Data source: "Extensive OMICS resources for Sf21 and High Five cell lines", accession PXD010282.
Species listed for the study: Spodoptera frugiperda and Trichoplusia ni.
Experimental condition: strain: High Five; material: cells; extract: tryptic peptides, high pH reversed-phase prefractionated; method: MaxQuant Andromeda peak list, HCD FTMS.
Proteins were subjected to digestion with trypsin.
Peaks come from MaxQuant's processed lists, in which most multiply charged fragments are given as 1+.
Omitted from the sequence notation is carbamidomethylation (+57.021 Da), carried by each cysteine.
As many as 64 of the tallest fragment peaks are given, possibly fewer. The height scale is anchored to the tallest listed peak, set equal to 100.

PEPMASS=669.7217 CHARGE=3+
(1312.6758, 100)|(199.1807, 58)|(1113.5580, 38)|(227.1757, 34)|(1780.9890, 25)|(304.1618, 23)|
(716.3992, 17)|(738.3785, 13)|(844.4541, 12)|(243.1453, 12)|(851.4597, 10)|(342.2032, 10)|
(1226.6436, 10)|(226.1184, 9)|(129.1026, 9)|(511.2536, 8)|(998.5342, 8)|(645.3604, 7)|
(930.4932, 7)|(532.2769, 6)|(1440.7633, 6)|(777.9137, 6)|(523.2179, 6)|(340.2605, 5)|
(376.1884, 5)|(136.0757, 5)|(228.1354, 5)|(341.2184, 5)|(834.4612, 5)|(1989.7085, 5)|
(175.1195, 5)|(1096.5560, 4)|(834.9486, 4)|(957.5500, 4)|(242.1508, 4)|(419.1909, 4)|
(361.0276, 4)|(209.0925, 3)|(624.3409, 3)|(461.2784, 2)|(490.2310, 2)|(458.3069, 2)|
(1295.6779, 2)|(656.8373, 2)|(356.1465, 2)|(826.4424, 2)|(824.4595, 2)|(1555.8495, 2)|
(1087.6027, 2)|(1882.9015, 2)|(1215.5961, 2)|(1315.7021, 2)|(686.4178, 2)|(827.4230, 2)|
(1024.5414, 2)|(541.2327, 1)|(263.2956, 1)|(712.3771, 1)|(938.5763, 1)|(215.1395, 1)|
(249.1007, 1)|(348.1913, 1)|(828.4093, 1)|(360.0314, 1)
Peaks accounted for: 175.1195 = y1; 304.1618 = y2; 419.1909 = y3; 532.2769 = y4; 645.3604 = y5; 716.3992 = y6; 844.4541 = y7; 957.5500 = y8; 1312.6758 = y11; 656.8373 = y11++; 1440.7633 = y12; 777.9137 = y13++; 834.4612 = y14++; 1780.9890 = y15; 227.1757 = b2; 340.2605 = b3; 826.4424 = y7-H2O; 827.4230 = y7-NH3; 712.3771 = y12-NH3++; 199.1807 = a2; 228.1354 = int(IN); 242.1508 = int(LQ); 243.1453 = int(NK); 341.2184 = int(IIN); 342.2032 = int(LID); 356.1465 = int(PEE)
Proposed peptides:
1. IIIINKPEELQALIDER	99%
Mods: none
Elemental formula: C90H155N23O28
Calculated monoisotopic mass: 2006.1412 Da
Intensity explained: 66%
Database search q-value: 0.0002
From protein: Uncharacterized protein LOC113494469 isoform X1 (LOC113494469, A0A7E5VJV9)
Species: Trichoplusia ni
Measured neutral mass: 2006.143 Da